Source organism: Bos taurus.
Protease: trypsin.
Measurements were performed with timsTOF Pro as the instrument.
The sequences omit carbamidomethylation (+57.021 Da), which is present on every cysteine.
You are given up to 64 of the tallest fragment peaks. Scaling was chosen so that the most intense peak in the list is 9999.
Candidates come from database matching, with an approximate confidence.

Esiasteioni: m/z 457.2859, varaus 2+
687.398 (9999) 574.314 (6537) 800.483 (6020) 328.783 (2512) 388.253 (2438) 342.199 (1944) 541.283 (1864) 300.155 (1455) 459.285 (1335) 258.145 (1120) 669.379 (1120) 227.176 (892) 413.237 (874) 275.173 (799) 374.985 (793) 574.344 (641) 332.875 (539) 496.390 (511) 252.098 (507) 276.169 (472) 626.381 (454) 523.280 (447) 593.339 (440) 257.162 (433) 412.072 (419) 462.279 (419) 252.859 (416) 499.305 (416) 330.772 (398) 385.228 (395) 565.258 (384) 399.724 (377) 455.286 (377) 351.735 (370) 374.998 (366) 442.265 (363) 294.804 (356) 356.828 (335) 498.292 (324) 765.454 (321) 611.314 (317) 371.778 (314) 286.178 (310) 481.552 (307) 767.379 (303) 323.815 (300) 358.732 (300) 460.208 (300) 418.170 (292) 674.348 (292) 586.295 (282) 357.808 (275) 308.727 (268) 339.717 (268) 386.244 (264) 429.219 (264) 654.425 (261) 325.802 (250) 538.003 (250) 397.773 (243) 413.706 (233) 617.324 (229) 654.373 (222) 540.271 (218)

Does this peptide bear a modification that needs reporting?
No, there is none to report.

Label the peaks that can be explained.
275.173 [y2] | 388.253 [y3] | 459.285 [y4] | 574.314 [y5] | 687.398 [y6] | 800.483 [y7] | 227.176 [b2] | 455.286 [b4] | 258.145 [y2-NH3] | 442.265 [y4-NH3] | 669.379 [y6-H2O] | 300.155 [int. IDA] | 342.199 [int. LID] | 413.237 [int. LIDA]

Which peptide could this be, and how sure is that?
ILIDALQK
How sure: 0.99

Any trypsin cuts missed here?
None.

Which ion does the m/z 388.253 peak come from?
m/z 388.253, ion y3, the last 3 residues (LQK), charge 1+.